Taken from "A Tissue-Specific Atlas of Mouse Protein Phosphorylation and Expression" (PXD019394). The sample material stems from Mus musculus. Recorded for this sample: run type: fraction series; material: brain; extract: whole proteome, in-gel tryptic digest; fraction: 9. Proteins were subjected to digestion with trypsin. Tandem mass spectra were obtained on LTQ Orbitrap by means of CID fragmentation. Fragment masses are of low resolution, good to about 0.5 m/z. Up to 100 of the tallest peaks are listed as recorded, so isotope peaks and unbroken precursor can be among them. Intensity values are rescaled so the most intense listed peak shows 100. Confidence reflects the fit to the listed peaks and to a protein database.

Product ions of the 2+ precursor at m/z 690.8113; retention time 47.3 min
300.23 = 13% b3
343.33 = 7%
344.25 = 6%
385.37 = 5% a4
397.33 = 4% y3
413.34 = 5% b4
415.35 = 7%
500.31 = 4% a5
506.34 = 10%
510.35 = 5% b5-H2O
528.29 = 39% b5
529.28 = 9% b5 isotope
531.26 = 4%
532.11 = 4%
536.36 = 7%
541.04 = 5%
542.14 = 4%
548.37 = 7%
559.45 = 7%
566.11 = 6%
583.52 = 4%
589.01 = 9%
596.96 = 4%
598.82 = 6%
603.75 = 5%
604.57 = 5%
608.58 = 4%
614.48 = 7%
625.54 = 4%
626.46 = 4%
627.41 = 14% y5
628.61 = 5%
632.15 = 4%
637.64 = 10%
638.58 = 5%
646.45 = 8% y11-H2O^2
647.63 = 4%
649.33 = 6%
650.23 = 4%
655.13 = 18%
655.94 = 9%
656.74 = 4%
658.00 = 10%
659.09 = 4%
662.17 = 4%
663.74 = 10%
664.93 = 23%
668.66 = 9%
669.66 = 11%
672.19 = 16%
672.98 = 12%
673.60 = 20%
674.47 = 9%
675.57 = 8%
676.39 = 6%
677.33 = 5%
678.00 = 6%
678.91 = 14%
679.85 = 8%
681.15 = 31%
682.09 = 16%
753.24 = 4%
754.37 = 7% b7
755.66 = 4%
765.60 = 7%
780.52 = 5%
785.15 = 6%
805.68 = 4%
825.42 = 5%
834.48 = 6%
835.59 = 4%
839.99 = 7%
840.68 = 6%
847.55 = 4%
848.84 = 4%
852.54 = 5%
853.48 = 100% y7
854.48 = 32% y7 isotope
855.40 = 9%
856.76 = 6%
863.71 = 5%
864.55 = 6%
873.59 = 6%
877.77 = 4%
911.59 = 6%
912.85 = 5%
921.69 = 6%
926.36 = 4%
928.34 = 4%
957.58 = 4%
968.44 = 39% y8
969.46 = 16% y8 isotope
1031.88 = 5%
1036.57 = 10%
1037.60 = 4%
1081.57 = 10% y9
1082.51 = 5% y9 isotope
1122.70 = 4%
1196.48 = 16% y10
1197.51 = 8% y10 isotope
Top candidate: ALDLDPEN(+0.98)DSYK
Assignment confidence: 0.95
Mods: deamidation on N8 | Elemental formula: C59H89N13O25 | Bonds covered: 6 of 11 | Protein: Small glutamine-rich tetratricopeptide repeat-containing protein beta (Sgtb, Q8VD33) | Stretches of unproven order: A1-L2, P6-E7, N8-D9, S10-K12